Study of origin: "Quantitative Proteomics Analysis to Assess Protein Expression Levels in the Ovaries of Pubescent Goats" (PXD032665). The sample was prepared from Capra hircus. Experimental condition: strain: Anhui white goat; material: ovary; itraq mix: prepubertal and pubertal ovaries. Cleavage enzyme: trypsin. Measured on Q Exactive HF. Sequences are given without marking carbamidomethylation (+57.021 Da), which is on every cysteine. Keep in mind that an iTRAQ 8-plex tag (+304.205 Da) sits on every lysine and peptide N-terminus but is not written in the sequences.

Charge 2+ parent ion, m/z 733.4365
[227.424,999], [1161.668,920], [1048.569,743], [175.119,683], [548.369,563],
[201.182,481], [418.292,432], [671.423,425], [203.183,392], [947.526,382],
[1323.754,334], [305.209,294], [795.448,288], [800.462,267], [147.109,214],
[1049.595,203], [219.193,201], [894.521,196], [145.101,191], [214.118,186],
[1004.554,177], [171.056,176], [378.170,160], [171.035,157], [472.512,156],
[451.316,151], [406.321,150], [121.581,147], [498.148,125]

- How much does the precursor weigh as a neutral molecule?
  That works out to 1464.858 Da: (m/z − 1.00728) × 2.

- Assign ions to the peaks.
    175.119 y1
  305.209 tag ion
  418.292 b1
  671.423 y6
  795.448 b4
  800.462 y7
  894.521 b5
  947.526 y8
  1048.569 y9

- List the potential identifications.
  LTFEVVNLAR
Conf.: near certain, 99%

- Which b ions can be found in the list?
  b1, b4 and b5.